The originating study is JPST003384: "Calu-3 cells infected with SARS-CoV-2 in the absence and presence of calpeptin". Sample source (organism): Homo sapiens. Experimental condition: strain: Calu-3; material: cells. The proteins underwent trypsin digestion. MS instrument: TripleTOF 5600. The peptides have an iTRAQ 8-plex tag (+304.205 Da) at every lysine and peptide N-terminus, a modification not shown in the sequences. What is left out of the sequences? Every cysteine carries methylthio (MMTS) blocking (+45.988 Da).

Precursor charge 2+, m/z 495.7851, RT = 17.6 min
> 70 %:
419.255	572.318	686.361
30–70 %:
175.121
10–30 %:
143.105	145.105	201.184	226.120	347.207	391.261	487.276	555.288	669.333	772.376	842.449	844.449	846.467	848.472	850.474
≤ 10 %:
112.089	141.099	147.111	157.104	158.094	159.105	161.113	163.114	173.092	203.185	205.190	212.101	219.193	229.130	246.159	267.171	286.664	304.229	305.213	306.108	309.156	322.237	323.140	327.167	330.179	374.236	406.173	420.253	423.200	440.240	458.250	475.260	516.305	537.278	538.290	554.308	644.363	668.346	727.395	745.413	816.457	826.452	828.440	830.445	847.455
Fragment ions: 112.089 [imm R-NH3] | 158.094 [y1-NH3] | 173.092 [internal-TA] | 175.121 [y1] | 226.120 [internal-AGP] | 229.130 [y2-NH3] | 246.159 [y2] | 286.664 [y6^2] | 305.213 [tag ion] | 327.167 [internal-AGPT] | 330.179 [y3-NH3] | 347.207 [y3] | 391.261 [a1] | 419.255 [b1] | 487.276 [prec-NH3^2] | 554.308 [y6-H2O] | 555.288 [y6-NH3] | 572.318 [y6] | 644.363 [b4] | 727.395 [b5-H2O] | 745.413 [b5] | 816.457 [b6]
Peptide: NAGPTAR, probability 30%
Observed mass: 989.556 Da